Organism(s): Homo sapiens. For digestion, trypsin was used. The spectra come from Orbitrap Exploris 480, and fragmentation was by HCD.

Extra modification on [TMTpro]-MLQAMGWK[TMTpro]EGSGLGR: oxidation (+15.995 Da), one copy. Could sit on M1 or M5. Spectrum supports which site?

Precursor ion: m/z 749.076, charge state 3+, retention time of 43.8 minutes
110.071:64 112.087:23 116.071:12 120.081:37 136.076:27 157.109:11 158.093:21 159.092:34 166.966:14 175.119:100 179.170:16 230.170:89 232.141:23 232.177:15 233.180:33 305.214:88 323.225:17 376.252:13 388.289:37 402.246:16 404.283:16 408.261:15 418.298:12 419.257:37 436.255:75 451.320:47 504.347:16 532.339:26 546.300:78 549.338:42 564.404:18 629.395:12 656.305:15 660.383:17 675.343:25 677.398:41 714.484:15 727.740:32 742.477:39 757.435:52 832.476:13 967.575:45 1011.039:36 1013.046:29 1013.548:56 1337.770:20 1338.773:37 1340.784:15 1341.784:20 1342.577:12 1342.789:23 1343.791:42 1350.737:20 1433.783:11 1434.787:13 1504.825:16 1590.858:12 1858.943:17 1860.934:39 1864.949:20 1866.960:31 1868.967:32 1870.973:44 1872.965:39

Site: M5. Peptide: [TMTpro]-MLQAM[Oxidation]GWK[TMTpro]EGSGLGR. A modification at M5 accounts for b1+ at 436.255, b2+ at 549.338 and b3+ at 677.398, whereas one at M1 does not.

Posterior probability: 0.99
Ion assignments: 112.087 immonium R-NH3, 157.109 y1-H2O+, 158.093 y1-NH3+, 159.092 immonium W, 175.119 y1+, 232.141 y2+, 305.214 tag ion, 402.246 y4+, 408.261 a1+, 436.255 b1+, 546.300 y6+, 549.338 b2+, 675.343 y7+, 677.398 b3+, 727.740 parent-CH4SO+++, 1350.737 y10+, 1433.783 y11-CH4SO+, 1434.787 y11-CH4SO+ isotope, 1504.825 y12-CH4SO+